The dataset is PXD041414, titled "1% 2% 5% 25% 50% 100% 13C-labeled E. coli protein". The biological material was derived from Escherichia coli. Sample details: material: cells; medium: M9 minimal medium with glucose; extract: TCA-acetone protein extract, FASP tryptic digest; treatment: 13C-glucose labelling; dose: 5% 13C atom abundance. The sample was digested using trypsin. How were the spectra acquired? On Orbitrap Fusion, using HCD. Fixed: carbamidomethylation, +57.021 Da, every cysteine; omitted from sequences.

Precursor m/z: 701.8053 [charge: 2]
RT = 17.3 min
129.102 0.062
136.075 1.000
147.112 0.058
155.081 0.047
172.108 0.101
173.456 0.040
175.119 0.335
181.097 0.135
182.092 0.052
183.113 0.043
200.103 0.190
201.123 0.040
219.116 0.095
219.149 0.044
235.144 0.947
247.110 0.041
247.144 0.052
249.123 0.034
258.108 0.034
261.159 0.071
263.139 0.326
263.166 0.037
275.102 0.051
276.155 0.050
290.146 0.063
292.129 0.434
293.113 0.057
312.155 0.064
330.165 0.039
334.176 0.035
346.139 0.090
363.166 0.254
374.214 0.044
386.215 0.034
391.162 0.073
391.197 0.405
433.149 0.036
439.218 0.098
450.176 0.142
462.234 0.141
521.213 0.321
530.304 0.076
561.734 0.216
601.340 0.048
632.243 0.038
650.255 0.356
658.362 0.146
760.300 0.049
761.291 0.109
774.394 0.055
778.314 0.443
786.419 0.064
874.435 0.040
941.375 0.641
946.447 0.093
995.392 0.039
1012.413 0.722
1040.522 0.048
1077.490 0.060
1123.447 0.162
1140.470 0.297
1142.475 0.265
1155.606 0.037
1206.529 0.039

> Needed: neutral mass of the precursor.
The calculation (m/z − 1.00728) × 2 returns 1401.596 Da.

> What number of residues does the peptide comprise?
Number of residues: 11.

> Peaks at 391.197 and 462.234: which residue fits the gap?
The separation is 71.037, consistent with alanine (A) at residue mass 71.037.

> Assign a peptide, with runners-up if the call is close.
VYQAYQEACDR
Confidence: confident, 99%

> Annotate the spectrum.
[(136.075, "imm Y"), (235.144, "a2"), (1012.413, "y8"), (941.375, "y7"), (778.314, "y6"), (292.129, "internal-YQ"), (391.197, "b3"), (650.255, "y5"), (175.119, "y1"), (263.139, "b2"), (521.213, "y4"), (1140.470, "y9"), (363.166, "internal-YQA"), (561.734, "y9-H2O 2+"), (200.103, "internal-QA"), (1123.447, "y9-NH3"), (450.176, "y3"), (462.234, "b4"), (761.291, "y6-NH3"), (172.108, "internal-QA-CO"), (290.146, "y2"), (760.300, "y6-H2O"), (995.392, "y8-NH3"), (632.243, "y5-H2O"), (433.149, "y3-NH3"), (258.108, "internal-QE")]

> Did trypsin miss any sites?
No site was missed.

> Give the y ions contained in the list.
y1, y2, y3, y4, y5, y6, y7, y8 and y9.